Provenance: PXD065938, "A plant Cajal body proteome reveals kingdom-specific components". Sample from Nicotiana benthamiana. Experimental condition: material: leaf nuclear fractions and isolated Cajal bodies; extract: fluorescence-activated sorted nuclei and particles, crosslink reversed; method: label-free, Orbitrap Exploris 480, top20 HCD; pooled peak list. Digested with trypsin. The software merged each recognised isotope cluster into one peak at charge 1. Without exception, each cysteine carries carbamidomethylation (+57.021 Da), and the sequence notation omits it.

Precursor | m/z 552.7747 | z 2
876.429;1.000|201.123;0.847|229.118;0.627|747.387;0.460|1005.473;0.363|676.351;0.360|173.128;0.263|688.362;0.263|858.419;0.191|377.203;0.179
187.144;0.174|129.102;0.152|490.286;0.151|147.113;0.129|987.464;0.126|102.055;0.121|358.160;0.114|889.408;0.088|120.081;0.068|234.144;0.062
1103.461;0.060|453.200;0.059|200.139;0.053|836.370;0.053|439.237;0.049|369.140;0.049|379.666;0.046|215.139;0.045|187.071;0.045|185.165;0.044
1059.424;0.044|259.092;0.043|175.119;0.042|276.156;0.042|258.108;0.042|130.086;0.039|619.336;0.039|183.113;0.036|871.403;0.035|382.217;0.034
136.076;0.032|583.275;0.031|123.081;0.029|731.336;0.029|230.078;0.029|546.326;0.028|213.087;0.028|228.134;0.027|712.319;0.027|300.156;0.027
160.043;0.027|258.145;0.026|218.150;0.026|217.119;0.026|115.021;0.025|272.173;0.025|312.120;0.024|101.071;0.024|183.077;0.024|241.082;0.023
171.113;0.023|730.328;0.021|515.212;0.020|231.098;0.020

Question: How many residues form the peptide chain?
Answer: 10 amino acid residues.

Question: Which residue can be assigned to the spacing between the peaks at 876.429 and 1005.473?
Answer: Observed difference: 129.044. Matching residue: glutamate (E). Residue mass: 129.043.

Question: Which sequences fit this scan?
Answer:
#1 VEEAGELTEK - 0.99

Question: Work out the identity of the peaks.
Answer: y8 876.429, a2 201.123, b2 229.118, y7 747.387, y9 1005.473, y6 676.351, y8-H2O 858.419, y3 377.203, internal LT-CO 187.144, y1-H2O 129.102, y4 490.286, y1 147.113, y9-H2O 987.464, imm E 102.055, b3 358.160, internal LT 215.139, internal GE 187.071, internal EE 259.092, y2 276.156, internal EAG 258.108, y1-NH3 130.086, y5 619.336, internal TE-H2O 213.087, internal GEL 300.156, y2-H2O 258.145, internal EE-H2O 241.082, internal TE 231.098

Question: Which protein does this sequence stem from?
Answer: Uncharacterized protein LOC104236674 (LOC104236674, A0A1U7XA29, Nicotiana sylvestris), residues 158 to 167; the same sequence is also encoded elsewhere (other genes: 1).